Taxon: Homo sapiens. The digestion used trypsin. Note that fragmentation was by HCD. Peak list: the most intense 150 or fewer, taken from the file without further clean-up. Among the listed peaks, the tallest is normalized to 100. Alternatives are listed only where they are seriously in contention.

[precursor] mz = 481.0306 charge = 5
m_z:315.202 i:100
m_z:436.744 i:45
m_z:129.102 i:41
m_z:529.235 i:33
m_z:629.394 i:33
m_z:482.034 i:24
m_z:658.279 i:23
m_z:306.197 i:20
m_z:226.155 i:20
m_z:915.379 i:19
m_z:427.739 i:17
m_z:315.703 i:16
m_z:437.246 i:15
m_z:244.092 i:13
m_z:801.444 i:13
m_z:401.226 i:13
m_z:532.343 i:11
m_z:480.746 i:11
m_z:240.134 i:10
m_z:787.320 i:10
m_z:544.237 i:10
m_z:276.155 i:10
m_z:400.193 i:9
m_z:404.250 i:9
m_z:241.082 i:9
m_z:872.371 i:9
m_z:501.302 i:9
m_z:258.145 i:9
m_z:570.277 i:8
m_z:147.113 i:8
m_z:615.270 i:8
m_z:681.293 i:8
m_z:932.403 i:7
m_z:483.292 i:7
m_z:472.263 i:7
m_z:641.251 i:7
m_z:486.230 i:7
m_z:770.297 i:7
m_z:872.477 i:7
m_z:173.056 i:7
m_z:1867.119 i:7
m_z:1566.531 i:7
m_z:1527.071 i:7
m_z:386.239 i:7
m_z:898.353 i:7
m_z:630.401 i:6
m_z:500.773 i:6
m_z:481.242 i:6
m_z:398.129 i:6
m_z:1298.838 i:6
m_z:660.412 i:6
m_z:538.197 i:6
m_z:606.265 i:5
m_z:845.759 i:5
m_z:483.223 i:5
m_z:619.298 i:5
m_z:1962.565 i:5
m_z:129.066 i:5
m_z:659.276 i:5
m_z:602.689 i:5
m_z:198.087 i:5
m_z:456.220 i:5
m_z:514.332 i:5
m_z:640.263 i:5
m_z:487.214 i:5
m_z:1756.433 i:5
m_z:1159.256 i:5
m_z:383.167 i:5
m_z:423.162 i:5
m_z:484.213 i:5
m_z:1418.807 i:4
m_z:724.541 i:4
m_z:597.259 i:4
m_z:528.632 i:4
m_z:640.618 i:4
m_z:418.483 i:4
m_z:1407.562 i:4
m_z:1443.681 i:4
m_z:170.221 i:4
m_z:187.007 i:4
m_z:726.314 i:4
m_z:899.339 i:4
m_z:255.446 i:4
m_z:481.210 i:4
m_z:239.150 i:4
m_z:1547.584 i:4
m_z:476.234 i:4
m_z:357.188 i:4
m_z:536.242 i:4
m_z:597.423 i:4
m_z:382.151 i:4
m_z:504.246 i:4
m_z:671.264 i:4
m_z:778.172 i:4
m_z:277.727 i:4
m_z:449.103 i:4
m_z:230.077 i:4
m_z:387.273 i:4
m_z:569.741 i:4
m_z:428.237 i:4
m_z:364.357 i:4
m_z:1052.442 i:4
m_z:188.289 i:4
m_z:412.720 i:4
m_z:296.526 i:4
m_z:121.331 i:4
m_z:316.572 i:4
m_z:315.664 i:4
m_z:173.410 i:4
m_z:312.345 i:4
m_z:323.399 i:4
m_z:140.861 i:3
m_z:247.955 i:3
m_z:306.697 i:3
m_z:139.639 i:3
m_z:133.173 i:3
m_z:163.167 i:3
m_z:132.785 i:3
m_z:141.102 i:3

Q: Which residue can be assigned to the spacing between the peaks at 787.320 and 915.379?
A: For a gap of 128.059, the match is glutamine (Q), with residue mass 128.059.

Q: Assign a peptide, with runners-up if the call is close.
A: [+43.0058]-AREEEEQKEGGDGAAGDPKKEK
Confidence: 99%

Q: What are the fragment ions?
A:
ion	m/z
GA internal	129.066
y1-18	129.102
y1	147.113
GD internal	173.056
PK internal	226.155
GGD internal	230.077
EGG internal	244.092
y2-18	258.145
y2	276.155
y5-18^2	306.197
y5-18^2 M+1	306.697
y5^2	315.202
y5^2 M+1	315.703
b3-17	383.167
y3-18	386.239
b3	400.193
y7^2	401.226
y3	404.250
y8-18^2	427.739
y8-18^2 M+1	428.237
y8^2	436.744
y8^2 M+1	437.246
y9^2	472.263
PKKE internal	483.292
y10^2	500.773
y4-18	514.332
b4	529.235
y4	532.343
REEE internal	544.237
b10-18^2	606.265
b10^2	615.270
y5	629.394
y5 M+1	630.401
b5-18	640.263
b5-17	641.251
b5	658.279
b5 M+1	659.276
b6-17	770.297
b6	787.320
y7	801.444
y8	872.477
b7-17	898.353
b7	915.379

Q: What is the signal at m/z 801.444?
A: The signal at m/z 801.444 corresponds to y7, namely the last 7 residues (GDPKKEK), charge 1+.